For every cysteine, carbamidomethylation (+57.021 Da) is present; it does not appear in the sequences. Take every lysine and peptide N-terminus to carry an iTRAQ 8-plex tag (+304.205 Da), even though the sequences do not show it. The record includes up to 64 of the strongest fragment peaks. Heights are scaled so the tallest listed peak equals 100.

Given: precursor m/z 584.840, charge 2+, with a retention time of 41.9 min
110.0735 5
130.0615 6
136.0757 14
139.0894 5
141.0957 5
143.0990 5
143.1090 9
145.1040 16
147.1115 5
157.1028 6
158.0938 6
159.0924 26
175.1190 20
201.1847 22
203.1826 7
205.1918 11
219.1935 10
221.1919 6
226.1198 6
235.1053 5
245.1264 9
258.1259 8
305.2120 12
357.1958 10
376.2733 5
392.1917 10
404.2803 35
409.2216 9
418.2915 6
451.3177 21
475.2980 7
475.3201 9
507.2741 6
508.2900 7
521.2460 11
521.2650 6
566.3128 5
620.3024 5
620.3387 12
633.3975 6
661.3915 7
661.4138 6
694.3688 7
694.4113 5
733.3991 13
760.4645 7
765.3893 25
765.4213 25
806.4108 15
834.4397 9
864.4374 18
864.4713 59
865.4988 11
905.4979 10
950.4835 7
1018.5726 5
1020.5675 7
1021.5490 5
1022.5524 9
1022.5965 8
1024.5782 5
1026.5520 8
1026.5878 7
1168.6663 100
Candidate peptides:
* VAWVFSR [98%]
Modified residues: only the fixed ones
Molecular formula: C49[13C]7H85N14[15N]O12
Calculated monoisotopic mass: 1167.6707 Da
Intensity explained: 25%
Bond coverage: 5 of 6
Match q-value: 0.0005
Taxon: Felis catus
Explained peaks:
404.28	b1
159.09	imm(W)
765.39	y6
175.12	y1
305.21	intact tag
392.19	y3-17
245.13	y2-17
475.32	b2
409.22	y3
508.29	y4
661.39	b3
694.37	y5
760.46	b4
158.09	y1-17
633.40	a3

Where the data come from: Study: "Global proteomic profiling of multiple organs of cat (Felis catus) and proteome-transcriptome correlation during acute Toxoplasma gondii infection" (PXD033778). Organism of origin: Felis catus. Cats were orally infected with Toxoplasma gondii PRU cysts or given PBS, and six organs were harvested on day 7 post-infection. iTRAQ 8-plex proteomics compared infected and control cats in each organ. Recorded for this sample: time: 7 days post-infection. Protein cleavage by trypsin. Note that the instrument was TripleTOF 5600.